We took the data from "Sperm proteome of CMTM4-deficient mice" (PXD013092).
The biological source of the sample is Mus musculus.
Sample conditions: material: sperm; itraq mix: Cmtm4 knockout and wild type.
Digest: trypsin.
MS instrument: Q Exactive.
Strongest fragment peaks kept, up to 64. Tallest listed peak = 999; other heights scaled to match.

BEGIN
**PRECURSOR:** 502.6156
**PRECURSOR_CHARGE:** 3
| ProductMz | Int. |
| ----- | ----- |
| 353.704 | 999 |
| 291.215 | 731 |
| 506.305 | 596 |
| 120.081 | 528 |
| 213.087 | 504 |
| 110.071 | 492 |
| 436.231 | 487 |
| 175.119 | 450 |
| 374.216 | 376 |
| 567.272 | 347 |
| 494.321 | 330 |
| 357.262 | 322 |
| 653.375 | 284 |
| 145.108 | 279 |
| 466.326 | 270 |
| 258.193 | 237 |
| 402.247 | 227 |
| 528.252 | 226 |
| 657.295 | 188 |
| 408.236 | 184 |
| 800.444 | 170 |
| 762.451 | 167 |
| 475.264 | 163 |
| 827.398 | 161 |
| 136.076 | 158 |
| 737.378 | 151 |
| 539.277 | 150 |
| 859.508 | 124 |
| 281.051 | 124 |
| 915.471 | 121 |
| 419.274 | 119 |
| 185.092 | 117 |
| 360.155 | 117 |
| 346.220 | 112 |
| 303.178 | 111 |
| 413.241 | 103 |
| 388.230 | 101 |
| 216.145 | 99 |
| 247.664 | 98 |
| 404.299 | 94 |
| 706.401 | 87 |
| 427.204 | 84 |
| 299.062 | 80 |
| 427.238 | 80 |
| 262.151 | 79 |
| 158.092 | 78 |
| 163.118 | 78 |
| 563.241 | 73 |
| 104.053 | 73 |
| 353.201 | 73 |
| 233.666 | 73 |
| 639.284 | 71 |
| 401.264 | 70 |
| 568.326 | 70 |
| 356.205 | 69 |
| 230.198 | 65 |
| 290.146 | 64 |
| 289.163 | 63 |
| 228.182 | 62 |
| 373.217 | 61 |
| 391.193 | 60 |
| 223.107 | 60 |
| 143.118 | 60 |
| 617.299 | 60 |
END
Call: (itraq4)-LVHPDFFSQK(itraq4) (near certain)
Modified residues: an iTRAQ 4-plex tag on the N-terminus and an iTRAQ 4-plex tag on K10 | Elemental formula: C66[13C]6H108N16[15N]2O17 | Calculated monoisotopic mass: 1504.8282 Da | Matched intensity: 56% | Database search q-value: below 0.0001 | Protein match: Iron-sulfur cluster co-chaperone protein HscB (Hscb, Q8K3A0) | Protein positions: 99-108 | Neutral mass: 1504.825 Da | Residues whose order the peaks leave open: none
Interpreted peaks: H immonium (110.07); F immonium (120.08); whole tag (145.11); int. PD-CO (185.09); int. PD (213.09); a(1) (230.20); b(3)++ (247.66); b(1) (258.19); y(1) (291.22); b(5)++ (353.70); b(2) (357.26); int. PDF (360.16); y(2)-H2O (401.26); y(2)-NH3 (402.25); y(2) (419.27); b(6)++ (427.24); a(3) (466.33); b(3) (494.32); y(3) (506.31); y(4) (653.38); b(5) (706.40); y(5) (800.44); y(6) (915.47)